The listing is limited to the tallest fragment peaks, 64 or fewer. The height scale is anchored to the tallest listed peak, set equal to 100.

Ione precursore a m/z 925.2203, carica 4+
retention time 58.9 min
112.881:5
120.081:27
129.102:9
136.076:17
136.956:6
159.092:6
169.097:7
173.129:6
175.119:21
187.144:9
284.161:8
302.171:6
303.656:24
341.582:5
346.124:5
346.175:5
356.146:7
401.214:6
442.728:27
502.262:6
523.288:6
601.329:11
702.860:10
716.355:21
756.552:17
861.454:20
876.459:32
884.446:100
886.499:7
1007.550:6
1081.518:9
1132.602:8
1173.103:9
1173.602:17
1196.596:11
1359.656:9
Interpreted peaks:
ion	m/z
imm(F)	120.081
internal PA	169.097
y1	175.119
b3-H2O	284.161
b3	302.171
internal SEE	346.124
internal PEE	356.146
y3	401.214
y8^2	442.728
y4	502.262
y5	601.329
y6	716.355
y8	884.446
y21^2	1173.103
y21^2 M+1	1173.602
First choice: TSLIM(ox)SLVSEEFPEEVPPRAEEITIPADVTPER - high
Mods: oxidation on M5
Calculated monoisotopic mass: 3696.8444 Da
Precursor mass error: +2.1 ppm
Bonds covered: 8 of 32
Protein: Mitochondrial Rho GTPase 1 (RHOT1, Q8IXI2)
Location: 18-50
Stretches of unproven order: T1-L3, I4-F12, P13-I25, P26-A27, P31-E32

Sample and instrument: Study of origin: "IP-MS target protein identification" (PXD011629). Sample conditions: material: SDS-PAGE gel band of immunoprecipitate; treatment: immunoprecipitation with monoclonal antibody; extract: antibody pull-down, in-gel digest. The digest was prepared with trypsin. These are HCD spectra.